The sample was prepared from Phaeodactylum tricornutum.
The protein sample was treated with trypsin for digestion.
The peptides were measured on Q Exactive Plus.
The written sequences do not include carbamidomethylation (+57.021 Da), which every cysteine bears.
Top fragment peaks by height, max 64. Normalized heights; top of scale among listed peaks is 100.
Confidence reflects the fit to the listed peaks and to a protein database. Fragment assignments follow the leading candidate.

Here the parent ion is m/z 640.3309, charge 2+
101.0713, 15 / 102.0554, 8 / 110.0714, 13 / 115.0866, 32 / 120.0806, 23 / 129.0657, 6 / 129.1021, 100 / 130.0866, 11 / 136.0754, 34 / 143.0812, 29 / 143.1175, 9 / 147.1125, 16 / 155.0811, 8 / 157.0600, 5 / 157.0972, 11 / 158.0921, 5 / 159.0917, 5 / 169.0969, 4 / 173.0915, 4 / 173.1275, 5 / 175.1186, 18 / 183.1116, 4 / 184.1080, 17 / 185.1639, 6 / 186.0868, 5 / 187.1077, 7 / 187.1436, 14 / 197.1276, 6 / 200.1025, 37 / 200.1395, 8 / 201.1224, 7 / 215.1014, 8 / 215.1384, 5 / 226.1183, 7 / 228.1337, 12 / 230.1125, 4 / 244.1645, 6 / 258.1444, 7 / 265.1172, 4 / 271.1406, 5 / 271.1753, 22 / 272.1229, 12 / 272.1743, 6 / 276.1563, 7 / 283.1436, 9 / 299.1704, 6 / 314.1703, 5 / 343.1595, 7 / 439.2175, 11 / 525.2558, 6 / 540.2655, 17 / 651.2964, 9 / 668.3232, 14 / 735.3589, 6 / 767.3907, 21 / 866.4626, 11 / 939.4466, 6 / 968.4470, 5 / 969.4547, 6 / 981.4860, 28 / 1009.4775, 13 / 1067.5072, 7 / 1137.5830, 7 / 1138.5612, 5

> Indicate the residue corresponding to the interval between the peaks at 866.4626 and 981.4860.
Between the peaks lies a gap of 115.0234, matching aspartate (D), for which the residue mass is 115.0269.

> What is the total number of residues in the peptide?
Residue count: 12.

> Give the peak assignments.
- 101.0713: immonium Q
- 102.0554: immonium E
- 115.0866: a2
- 129.1021: y1-H2O
- 130.0866: y1-NH3
- 136.0754: immonium Y
- 143.0812: b2
- 147.1125: y1
- 200.1025: b3
- 228.1337: int. AGV
- 258.1444: y2-H2O
- 271.1753: a4
- 272.1229: int. GVD
- 276.1563: y2
- 299.1704: b4
- 314.1703: int. VDV
- 343.1595: int. AGVD
- 439.2175: y3
- 540.2655: y4
- 651.2964: y5-NH3
- 668.3232: y5
- 767.3907: y6
- 866.4626: y7
- 981.4860: y8
- 1137.5830: y10

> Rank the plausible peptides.
AAGVDVVQTYEK
Conf.: 0.99
Competing matches: none in contention

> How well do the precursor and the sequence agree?
Calc. m/z 640.3301, error +1.3 ppm.

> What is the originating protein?
Phosphoglycerate mutase (PHATRDRAFT_bd1373, B7S460), residues 68 to 79.

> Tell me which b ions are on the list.
b2, b3 and b4.